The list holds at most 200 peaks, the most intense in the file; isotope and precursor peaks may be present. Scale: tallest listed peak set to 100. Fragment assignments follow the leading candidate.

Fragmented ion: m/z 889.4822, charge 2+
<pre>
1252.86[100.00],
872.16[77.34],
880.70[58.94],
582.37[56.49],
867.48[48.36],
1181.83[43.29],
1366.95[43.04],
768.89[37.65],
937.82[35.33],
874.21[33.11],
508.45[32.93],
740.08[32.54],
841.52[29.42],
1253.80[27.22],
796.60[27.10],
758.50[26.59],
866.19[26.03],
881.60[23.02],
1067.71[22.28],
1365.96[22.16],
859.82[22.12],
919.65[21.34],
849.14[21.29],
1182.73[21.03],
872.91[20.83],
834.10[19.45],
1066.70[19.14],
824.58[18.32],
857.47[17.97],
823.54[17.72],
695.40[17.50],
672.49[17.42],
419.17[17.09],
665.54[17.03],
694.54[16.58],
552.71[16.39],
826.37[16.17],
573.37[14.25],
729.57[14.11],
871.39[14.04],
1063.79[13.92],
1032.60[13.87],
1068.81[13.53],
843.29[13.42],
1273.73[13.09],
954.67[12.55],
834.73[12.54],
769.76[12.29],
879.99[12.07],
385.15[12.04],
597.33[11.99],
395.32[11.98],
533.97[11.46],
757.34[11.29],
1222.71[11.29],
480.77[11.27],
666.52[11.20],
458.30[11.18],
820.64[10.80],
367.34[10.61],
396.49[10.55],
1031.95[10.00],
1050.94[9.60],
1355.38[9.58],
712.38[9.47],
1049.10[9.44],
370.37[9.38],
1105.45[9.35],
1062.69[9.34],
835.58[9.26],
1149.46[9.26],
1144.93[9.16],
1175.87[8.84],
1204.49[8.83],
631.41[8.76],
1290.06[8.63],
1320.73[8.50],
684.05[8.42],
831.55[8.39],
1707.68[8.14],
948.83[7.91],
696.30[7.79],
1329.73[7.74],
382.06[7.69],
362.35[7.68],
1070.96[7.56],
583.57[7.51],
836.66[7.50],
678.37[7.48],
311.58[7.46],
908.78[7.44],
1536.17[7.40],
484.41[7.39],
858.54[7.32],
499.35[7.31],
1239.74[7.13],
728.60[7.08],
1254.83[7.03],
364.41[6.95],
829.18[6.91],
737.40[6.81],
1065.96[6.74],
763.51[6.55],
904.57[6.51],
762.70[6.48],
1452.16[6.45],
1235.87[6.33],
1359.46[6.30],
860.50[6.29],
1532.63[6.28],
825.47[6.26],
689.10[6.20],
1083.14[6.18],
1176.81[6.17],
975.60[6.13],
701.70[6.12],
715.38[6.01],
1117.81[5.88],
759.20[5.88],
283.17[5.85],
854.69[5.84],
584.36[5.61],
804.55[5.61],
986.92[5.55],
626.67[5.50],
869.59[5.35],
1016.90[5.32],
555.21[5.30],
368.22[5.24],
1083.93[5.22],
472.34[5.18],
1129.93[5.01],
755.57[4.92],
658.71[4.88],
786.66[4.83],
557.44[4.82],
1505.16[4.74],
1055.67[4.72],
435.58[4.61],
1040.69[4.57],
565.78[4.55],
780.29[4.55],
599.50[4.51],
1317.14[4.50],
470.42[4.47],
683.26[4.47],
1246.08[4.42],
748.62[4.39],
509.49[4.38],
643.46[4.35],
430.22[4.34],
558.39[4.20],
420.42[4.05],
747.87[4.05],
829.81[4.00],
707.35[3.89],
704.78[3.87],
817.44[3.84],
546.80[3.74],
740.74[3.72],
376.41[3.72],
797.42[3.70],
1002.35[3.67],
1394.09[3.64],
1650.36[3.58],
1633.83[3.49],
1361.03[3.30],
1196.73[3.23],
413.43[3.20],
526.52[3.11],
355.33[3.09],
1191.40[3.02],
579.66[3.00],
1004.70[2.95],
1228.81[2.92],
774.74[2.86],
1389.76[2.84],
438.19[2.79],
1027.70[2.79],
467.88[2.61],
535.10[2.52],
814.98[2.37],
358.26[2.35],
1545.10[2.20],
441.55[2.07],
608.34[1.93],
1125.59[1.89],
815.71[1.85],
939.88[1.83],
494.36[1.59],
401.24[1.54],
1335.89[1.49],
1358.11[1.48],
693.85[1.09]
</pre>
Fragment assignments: 362.35 y3, 395.32 b4-H2O, 413.43 b4, 508.45 b5-H2O, 509.49 b5-H2O isotope, 526.52 b5, 533.97 y9++, 579.66 b6-H2O, 582.37 y5, 597.33 b6, 694.54 b7-H2O, 712.38 b7, 740.08 y13++, 768.89 y14++, 823.54 b8-H2O, 824.58 y7, 825.47 y7 isotope, 841.52 b8, 880.70 parent-H2O++, 919.65 y8-H2O, 937.82 y8, 954.67 b9, 1066.70 y9, 1181.83 y10, 1182.73 y10 isotope, 1196.73 b11, 1252.86 y11, 1253.80 y11 isotope, 1365.96 y12, 1536.17 y14, 1545.10 b14
Peptide: EIGLLADEIEIYGKSK
Est. probability: 0.99
Mass error: -0.6 ppm; Share of listed intensity explained: 32%; Bonds covered: 11 of 15; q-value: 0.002; From protein: Monofunctional C1-tetrahydrofolate synthase, mitochondrial (Mthfd1l, Q3V3R1); Organism: Mus musculus; Neutral mass: 1776.950 Da

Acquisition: Material from Mus musculus was analysed. Sample details: strain: Neuro2A; material: cells; extract: anti-FLAG immunoprecipitate. For digestion, trypsin was used. Instrument for these spectra: LTQ Orbitrap. Fragment masses are of low resolution, good to about 0.5 m/z.